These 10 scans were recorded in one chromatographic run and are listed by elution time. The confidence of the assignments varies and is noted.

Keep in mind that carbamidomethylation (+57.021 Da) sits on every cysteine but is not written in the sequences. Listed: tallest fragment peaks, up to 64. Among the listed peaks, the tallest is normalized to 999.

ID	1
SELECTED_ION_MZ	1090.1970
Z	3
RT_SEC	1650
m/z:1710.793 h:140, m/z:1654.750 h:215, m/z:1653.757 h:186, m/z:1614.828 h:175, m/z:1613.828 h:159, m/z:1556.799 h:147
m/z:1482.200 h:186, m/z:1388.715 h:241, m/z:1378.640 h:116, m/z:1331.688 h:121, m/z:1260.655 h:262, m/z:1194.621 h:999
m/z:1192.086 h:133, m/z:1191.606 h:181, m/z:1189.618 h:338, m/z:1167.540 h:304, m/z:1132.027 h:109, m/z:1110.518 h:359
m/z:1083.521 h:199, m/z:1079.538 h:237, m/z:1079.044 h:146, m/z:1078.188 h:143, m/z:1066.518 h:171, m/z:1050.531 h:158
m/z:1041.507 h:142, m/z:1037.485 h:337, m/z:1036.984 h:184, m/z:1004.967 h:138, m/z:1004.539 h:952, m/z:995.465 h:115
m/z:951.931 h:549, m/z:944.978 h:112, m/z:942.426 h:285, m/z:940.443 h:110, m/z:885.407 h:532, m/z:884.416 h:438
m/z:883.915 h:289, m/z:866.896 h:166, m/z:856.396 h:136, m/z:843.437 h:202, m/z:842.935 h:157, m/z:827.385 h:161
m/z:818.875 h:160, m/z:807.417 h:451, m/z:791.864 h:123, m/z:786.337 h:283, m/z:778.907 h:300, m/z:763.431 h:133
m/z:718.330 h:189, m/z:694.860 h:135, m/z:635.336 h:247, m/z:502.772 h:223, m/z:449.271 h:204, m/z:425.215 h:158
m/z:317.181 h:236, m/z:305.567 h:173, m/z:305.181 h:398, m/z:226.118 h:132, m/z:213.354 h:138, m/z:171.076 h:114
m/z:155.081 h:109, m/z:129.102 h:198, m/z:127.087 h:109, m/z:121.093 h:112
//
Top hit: no reliable match

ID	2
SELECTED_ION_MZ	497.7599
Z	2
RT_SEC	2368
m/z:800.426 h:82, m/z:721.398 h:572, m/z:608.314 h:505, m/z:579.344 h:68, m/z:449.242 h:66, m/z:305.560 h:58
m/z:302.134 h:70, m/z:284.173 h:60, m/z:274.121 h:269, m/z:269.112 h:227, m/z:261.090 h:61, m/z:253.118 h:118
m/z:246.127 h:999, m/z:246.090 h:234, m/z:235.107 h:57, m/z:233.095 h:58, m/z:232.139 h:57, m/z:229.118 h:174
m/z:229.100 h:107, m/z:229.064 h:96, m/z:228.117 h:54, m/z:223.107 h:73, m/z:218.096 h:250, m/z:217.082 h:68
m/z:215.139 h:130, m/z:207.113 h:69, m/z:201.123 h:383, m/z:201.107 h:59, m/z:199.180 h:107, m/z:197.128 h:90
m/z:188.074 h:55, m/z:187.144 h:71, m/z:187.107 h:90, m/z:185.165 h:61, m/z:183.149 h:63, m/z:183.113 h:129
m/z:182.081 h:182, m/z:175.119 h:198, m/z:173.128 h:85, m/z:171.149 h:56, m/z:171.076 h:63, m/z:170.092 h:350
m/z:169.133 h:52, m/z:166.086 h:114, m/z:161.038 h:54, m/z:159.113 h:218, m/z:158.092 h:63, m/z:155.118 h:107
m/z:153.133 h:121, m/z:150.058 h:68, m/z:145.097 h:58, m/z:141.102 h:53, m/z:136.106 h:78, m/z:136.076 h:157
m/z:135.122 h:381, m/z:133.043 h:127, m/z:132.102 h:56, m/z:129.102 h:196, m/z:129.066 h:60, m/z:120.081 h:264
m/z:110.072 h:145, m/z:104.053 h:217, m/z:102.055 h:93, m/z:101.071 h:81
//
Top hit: CLIGTQFR 45%
Peak labels:
- y1 +R, 175.119
- y5, 608.314
- y6 +I, 721.398
- b2 +CL, 274.121
- y1-NH3, 158.092
- a1, 133.043
- a2, 246.127
- immonium Q, 101.071
- immonium F, 120.081

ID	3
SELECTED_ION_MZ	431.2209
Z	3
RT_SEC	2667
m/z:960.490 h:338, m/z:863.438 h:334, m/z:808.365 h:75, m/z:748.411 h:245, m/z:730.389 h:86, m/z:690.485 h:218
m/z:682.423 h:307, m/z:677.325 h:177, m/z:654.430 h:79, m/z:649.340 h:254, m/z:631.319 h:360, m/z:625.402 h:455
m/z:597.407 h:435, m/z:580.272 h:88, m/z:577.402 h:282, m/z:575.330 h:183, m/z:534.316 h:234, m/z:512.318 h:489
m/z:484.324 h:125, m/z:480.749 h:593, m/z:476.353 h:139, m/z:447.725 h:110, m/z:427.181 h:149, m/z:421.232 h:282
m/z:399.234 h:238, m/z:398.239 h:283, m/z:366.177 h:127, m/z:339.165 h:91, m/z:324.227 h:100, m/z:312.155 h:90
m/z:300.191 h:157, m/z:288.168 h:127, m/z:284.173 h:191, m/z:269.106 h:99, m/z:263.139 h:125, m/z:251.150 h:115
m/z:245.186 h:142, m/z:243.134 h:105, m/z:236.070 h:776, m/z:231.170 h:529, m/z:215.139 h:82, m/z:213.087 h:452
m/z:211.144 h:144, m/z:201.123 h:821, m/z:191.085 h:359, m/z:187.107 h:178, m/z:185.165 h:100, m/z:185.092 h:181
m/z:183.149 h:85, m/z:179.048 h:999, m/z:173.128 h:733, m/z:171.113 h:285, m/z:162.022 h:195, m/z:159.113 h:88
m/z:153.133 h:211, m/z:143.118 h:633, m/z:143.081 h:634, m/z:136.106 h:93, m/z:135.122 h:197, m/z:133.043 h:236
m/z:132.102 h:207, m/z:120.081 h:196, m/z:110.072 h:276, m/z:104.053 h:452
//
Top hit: ISMPDVDLHMK(+6.02) 99%
Peak labels:
- y1 +K(+6.02), 153.133
- y2 +M, 284.173
- y3 +H, 421.232
- y4 +L, 534.316
- y5 +D, 649.340
- y6 +V, 748.411
- y7 +D, 863.438
- y8 +P, 960.490
- y8^2, 480.749
- b2 +IS, 201.123
- y1-H2O, 135.122
- y1-NH3, 136.106
- a2, 173.128
- int PDV, 312.155
- int DLH, 366.177
- int PDVD, 427.181
- int PDVDLH, 677.325
- immonium M, 104.053
- immonium H, 110.072

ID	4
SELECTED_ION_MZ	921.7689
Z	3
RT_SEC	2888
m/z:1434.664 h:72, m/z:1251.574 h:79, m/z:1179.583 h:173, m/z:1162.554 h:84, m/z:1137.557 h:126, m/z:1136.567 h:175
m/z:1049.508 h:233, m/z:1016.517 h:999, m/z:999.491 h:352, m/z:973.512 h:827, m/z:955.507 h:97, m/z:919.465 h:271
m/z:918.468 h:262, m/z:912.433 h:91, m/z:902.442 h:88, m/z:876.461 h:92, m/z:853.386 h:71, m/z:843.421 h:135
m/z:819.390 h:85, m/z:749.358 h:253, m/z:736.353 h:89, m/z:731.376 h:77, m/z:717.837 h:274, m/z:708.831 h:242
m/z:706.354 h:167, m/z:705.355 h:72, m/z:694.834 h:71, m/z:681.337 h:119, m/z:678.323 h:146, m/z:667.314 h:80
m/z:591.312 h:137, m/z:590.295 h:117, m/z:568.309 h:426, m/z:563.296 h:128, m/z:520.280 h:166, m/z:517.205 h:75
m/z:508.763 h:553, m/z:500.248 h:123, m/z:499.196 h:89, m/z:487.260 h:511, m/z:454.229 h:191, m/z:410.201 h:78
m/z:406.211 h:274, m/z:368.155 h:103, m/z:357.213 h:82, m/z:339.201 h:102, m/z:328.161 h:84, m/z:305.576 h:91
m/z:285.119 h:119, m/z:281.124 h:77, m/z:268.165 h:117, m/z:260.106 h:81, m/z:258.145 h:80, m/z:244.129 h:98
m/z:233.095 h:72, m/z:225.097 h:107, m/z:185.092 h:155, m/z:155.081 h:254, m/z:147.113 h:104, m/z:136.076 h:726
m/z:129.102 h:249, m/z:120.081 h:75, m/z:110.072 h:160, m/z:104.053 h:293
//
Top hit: KDLYANNVMSGGTTMYPGIADRMQ(+0.98)K picked at isotope +1 85%
Peak labels:
- y1 +K, 147.113
- y4 +RMQ(+0.98), 563.296
- y5 +D, 678.323
- y6 +A, 749.358
- y8 +GI, 919.465
- y9 +P, 1016.517
- y9^2, 508.763
- y10 +Y, 1179.583
- y10^2, 590.295
- b2 +KD, 244.129
- b3 +L, 357.213
- b4 +Y, 520.280
- b5 +A, 591.312
- b6 +N, 705.355
- b7 +N, 819.390
- b7^2, 410.201
- b8 +V, 918.468
- b9 +M, 1049.508
- y1-H2O, 129.102
- y2-H2O, 258.145
- y8-NH3, 902.442
- y9-NH3, 999.491
- y9-NH3^2, 500.248
- y10-NH3, 1162.554
- y23-NH3^2, 1251.574
- b3-H2O, 339.201
- b13-H2O^2, 667.314
- b14-H2O, 1434.664
- b14-H2O^2, 717.837
- int PG, 155.081
- int TM, 233.095
- int PGI, 268.165
- int NNV, 328.161
- int PGIAD, 454.229
- immonium M, 104.053
- immonium Y, 136.076
- b6 M+1, 706.354

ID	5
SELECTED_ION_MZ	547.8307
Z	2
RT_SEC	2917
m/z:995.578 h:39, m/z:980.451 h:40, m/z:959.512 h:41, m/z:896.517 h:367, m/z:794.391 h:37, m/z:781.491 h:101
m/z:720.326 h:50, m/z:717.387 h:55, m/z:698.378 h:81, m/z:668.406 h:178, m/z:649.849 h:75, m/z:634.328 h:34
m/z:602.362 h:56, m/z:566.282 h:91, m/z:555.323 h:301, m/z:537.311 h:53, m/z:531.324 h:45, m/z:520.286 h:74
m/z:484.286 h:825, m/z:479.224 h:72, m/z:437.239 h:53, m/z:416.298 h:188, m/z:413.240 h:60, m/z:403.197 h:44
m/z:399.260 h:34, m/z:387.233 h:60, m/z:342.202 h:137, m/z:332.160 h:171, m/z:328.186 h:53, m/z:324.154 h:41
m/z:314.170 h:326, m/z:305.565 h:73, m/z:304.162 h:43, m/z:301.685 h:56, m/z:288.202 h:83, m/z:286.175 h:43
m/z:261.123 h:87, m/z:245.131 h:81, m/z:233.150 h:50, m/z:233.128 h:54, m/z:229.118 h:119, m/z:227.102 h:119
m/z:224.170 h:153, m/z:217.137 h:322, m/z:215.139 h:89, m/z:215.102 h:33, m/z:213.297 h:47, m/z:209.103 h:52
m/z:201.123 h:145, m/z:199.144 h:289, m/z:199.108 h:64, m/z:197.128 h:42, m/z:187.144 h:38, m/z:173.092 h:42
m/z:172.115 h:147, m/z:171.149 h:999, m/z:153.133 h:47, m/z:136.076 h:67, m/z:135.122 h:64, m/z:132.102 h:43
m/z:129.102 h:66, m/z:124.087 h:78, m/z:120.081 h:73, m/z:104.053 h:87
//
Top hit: VVDLLAPYAK(+6.02) 99%
Peak labels:
- y1 +K(+6.02), 153.133
- y2 +A, 224.170
- y3 +Y, 387.233
- y4 +P, 484.286
- y5 +A, 555.323
- y6 +L, 668.406
- y7 +L, 781.491
- y8 +D, 896.517
- y9 +V, 995.578
- b2 +VV, 199.144
- b3 +D, 314.170
- y1-H2O, 135.122
- a2, 171.149
- a3, 286.175
- int DL-CO, 201.123
- int VD, 215.102
- int DL, 229.118
- int PY-CO, 233.128
- int PY, 261.123
- int VDL, 328.186
- int APY, 332.160
- int DLL, 342.202
- int APYA, 403.197
- int DLLA, 413.240
- immonium Y, 136.076

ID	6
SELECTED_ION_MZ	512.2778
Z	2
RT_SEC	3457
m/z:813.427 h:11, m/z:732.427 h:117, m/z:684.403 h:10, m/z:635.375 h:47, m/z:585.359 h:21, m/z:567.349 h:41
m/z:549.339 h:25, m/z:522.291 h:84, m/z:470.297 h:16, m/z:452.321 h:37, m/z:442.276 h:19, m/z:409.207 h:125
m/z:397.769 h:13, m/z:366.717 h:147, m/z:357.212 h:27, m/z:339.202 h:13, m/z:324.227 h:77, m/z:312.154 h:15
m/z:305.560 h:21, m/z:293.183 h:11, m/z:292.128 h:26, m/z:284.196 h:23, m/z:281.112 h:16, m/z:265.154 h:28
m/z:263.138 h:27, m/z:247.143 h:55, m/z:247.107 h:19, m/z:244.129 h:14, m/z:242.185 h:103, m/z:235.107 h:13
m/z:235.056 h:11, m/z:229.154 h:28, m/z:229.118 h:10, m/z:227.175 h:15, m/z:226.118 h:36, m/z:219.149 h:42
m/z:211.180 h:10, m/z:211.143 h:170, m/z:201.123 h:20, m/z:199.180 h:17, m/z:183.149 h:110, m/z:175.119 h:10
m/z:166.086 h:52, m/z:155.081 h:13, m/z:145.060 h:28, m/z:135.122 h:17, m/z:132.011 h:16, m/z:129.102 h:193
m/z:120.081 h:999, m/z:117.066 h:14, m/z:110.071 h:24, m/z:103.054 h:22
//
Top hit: SGFPLLKDF 99%
Peak labels:
- y1 +F, 166.086
- y2 +D, 281.112
- y3 +K, 409.207
- y4 +L, 522.291
- y5 +L, 635.375
- y6 +P, 732.427
- y6^2, 366.717
- b2 +SG, 145.060
- b3 +F, 292.128
- a2, 117.066
- int PL-CO, 183.149
- int LL-CO, 199.180
- int PL, 211.143
- int LL, 227.175
- int LK, 242.185
- int KD, 244.129
- int PLL, 324.227
- int LKD, 357.212
- int PLLK, 452.321
- int LLKD, 470.297
- int PLLKD, 567.349
- immonium F, 120.081

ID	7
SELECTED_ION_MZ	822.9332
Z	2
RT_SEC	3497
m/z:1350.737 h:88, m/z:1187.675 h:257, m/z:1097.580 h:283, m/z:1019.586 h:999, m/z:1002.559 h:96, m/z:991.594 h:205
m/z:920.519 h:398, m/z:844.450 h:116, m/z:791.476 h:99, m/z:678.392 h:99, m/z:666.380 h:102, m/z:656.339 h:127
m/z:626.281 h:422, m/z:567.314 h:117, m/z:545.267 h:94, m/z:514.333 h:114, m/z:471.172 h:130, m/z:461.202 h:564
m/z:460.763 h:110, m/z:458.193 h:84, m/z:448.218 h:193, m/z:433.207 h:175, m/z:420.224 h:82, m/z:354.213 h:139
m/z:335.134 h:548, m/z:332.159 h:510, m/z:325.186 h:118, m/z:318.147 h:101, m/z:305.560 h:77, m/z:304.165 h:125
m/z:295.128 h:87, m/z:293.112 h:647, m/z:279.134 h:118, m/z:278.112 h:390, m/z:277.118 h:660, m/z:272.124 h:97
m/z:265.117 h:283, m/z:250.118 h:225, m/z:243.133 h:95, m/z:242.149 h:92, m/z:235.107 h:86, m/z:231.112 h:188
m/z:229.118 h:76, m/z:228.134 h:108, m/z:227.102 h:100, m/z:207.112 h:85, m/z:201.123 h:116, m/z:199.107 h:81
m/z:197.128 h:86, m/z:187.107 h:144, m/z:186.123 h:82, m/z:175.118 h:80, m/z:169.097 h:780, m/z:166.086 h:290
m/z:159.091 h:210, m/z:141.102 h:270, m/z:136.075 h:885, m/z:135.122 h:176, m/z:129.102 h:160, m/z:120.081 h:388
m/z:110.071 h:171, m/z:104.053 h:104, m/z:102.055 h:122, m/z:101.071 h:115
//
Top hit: KGPAPLNLEVPAYEF 99%
Peak labels:
- y1 +F, 166.086
- y2 +E, 295.128
- y3 +Y, 458.193
- y5 +PA, 626.281
- b2 +KG, 186.123
- b4 +PA, 354.213
- b7 +PLN, 678.392
- b8 +L, 791.476
- b9 +E, 920.519
- b9^2, 460.763
- b10 +V, 1019.586
- b12 +PA, 1187.675
- b13 +Y, 1350.737
- y2-H2O, 277.118
- b2-NH3, 169.097
- b10-NH3, 1002.559
- a10, 991.594
- int VP, 197.128
- int EV-CO, 201.123
- int AY-CO, 207.112
- int LN, 228.134
- int EV, 229.118
- int AY, 235.107
- int LE, 243.133
- int YE-CO, 265.117
- int YE, 293.112
- int PLN, 325.186
- int PAY, 332.159
- int PAYE, 461.202
- int PLNLE, 567.314
- int PLNLEV, 666.380
- immonium E, 102.055
- immonium F, 120.081
- immonium Y, 136.075

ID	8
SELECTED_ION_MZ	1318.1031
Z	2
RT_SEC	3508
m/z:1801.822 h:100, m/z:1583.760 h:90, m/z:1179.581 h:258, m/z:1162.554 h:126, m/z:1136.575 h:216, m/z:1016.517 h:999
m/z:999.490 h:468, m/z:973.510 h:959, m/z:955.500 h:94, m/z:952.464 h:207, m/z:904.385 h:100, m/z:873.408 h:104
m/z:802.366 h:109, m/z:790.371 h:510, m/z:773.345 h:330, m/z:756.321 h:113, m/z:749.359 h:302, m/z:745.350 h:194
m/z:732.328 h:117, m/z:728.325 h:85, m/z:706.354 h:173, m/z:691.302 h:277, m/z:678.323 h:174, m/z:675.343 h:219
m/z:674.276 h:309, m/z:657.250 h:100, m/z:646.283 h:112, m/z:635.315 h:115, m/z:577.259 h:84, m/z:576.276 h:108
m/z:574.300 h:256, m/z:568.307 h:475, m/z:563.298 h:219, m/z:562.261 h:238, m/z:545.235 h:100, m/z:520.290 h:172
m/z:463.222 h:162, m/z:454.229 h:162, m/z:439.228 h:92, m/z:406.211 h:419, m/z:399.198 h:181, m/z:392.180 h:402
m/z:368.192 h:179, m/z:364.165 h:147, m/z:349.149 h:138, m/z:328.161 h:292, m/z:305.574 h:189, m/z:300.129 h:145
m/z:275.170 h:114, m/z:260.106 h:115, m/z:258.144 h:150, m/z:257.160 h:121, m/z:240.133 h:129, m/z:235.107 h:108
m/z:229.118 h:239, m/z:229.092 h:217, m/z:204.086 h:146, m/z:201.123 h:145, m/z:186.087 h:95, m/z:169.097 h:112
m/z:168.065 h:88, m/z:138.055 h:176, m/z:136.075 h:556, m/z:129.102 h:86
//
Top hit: DLYANNVMSGGTTMYPGIADRMQ(+0.98)K picked at isotope +1 90%
Peak labels:
- y4, 563.298
- y5 +D, 678.323
- y6 +A, 749.359
- y9 +PGI, 1016.517
- y10 +Y, 1179.581
- b2 +DL, 229.118
- b3 +Y, 392.180
- b4 +A, 463.222
- b5 +N, 577.259
- b6 +N, 691.302
- b7 +V, 790.371
- y1-H2O, 129.102
- y2-H2O, 258.144
- y6-NH3, 732.328
- y9-NH3, 999.490
- y10-NH3, 1162.554
- b6-NH3, 674.276
- b7-NH3, 773.345
- b8-NH3, 904.385
- a2, 201.123
- int AN, 186.087
- int NN, 229.092
- int YA, 235.107
- int ANN, 300.129
- int NNV, 328.161
- int YAN, 349.149
- int ANNV, 399.198
- int PGIAD, 454.229
- immonium Y, 136.075

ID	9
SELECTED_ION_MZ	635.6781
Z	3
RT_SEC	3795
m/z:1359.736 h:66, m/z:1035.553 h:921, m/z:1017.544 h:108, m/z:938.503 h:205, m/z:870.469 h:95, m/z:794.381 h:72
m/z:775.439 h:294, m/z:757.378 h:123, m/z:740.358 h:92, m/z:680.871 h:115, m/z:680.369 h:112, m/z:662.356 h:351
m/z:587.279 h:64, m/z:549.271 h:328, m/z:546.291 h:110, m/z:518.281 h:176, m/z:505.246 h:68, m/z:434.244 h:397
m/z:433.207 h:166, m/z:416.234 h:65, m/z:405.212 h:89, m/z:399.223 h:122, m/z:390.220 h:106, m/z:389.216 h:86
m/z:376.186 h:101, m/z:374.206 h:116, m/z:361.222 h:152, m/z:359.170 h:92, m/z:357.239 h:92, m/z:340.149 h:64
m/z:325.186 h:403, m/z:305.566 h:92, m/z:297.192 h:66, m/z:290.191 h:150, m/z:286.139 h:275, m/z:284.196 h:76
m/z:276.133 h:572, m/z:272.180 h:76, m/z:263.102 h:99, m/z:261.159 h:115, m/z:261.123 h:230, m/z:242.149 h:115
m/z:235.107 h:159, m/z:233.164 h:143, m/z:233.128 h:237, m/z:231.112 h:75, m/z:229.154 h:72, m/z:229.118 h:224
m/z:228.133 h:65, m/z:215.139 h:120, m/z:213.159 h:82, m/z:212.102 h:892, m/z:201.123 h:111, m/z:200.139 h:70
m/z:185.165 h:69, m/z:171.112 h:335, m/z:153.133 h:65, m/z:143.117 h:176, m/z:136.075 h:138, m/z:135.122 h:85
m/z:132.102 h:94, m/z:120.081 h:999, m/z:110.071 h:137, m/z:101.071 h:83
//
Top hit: LGLDFPNLPYLIDGSHK(+6.02) 99%
Peak labels:
- y1 +K(+6.02), 153.133
- y2 +H, 290.191
- y4 +GS, 434.244
- y5 +D, 549.271
- y6 +I, 662.356
- y7 +L, 775.439
- y8 +Y, 938.503
- y9 +P, 1035.553
- y9^2, 518.281
- y12 +PNL, 1359.736
- y12^2, 680.369
- b2 +LG, 171.112
- b3 +L, 284.196
- b4 +D, 399.223
- b5 +F, 546.291
- b8 +PNL, 870.469
- y1-H2O, 135.122
- y2-H2O, 272.180
- y4-H2O, 416.234
- y9-H2O, 1017.544
- b7-NH3, 740.358
- a2, 143.117
- int NL-CO, 200.139
- int LD-CO, 201.123
- int PN, 212.102
- int NL, 228.133
- int LD, 229.118
- int PY-CO, 233.128
- int DF-CO, 235.107
- int PY, 261.123
- int DF, 263.102
- int GLD, 286.139
- int PNL, 325.186
- int FPN, 359.170
- int LPY, 374.206
- int LDF, 376.186
- int GLDF, 433.207
- immonium H, 110.071
- immonium F, 120.081
- immonium Y, 136.075
- y12^2 M+1, 680.871

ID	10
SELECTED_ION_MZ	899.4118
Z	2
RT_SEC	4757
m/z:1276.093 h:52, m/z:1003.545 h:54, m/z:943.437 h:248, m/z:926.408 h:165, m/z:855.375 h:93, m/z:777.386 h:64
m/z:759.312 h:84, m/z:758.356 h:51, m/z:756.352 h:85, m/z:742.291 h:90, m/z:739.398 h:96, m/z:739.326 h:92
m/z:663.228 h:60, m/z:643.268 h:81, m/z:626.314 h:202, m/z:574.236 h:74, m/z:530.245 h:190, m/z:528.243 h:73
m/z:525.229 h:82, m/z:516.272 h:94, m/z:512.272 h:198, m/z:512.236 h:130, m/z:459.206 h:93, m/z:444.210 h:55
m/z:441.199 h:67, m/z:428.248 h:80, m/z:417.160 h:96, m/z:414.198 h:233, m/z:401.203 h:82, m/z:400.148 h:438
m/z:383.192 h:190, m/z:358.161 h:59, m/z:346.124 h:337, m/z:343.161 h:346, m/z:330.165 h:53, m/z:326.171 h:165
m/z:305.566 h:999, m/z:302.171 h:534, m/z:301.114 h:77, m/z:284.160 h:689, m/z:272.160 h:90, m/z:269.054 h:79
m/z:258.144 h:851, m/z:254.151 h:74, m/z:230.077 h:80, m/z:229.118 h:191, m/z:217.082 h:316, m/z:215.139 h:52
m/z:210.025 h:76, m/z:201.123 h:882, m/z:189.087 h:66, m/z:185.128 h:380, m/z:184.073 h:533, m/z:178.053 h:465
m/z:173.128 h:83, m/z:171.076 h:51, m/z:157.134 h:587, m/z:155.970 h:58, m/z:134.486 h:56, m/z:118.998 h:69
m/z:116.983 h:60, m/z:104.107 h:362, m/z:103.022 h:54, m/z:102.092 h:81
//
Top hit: AISEELDNALNDITS(+79.97)L 95%
Peak labels:
- y3 +TS(+79.97)L, 400.148
- b2 +AI, 185.128
- b3 +S, 272.160
- b4 +E, 401.203
- b5 +E, 530.245
- b7 +LD, 758.356
- b9 +NA, 943.437
- y2-H3PO4, 201.123
- y3-H3PO4, 302.171
- b3-H2O, 254.151
- b4-H2O, 383.192
- b5-H2O, 512.236
- a2, 157.134
- int DNA, 301.114
- int ISE, 330.165
- int LDN, 343.161
- int SEE, 346.124
- int ELD, 358.161
- int LDNA, 414.198
- int NDIT, 444.210
- int ISEE, 459.206

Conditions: Source organism: Mus musculus. Male mice were fed a heavy-lysine SILAC diet for 3-week pulses at different ages (weaning to 7 weeks, with or without a 3-week light chase; 12–15 weeks; 42–45 weeks). The study measured new protein incorporation into cartilage, bone, skin and plasma to follow proteome turnover during skeletal growth and ageing. Experimental condition: treatment: pulsed SILAC heavy lysine diet. Proteins were subjected to digestion with trypsin. The fragments were produced by HCD.